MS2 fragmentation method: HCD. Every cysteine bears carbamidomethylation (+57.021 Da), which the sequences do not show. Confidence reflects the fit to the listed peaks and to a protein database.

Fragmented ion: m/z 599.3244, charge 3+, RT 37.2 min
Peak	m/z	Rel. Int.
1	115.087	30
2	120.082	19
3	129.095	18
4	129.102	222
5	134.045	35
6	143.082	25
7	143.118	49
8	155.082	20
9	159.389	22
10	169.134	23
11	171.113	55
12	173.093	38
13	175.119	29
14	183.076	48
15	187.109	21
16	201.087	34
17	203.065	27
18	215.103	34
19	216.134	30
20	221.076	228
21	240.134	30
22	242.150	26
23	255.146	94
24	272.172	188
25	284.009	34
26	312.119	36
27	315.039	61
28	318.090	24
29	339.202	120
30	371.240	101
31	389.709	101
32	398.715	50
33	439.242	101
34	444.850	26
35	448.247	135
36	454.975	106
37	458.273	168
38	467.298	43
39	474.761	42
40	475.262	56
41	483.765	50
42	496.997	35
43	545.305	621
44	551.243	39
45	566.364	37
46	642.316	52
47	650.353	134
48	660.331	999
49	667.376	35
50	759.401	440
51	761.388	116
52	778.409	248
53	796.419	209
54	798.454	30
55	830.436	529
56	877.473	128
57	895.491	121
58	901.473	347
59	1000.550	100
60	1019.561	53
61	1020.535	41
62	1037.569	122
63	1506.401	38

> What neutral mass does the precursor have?
Taking the proton mass 1.00728 off the m/z and then multiplying by 3 gives 1794.951 Da.

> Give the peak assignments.
175.119 (y1), 272.172 (y2), 371.240 (y3), 458.273 (y4), 545.305 (y5), 660.331 (y6), 759.401 (y7), 830.436 (y8), 901.473 (y9), 1000.550 (y10), 201.087 (b2), 796.419 (b7), 398.715 (b7++), 895.491 (b8), 448.247 (b8++), 483.765 (b9++), 1037.569 (b10), 255.146 (y2-NH3), 642.316 (y6-H2O), 183.076 (b2-H2O), 312.119 (b3-H2O), 650.353 (b6-H2O), 778.409 (b7-H2O), 389.709 (b7-H2O++), 877.473 (b8-H2O), 439.242 (b8-H2O++), 474.761 (b9-H2O++), 1019.561 (b10-H2O), 1020.535 (b10-NH3), 173.093 (a2), 115.087 (internal AA-CO), 143.082 (internal AA), 143.118 (internal VA-CO), 171.113 (internal VA), 187.109 (internal SV), 203.065 (internal DS), 215.103 (internal VD), 242.150 (internal LQ), 339.202 (internal PLQ), 467.298 (internal KPLQ)

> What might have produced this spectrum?
* EAEKPLQVAAVDSSVPR (99%)

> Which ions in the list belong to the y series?
y1, y2, y3, y4, y5, y6, y7, y8, y9 and y10.

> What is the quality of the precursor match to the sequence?
Theoretical m/z = 599.3231, thus error = +2.1 ppm.

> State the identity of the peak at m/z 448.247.
Ion b8++ is the peak at m/z 448.247: the first 8 residues (EAEKPLQV), charge 2+.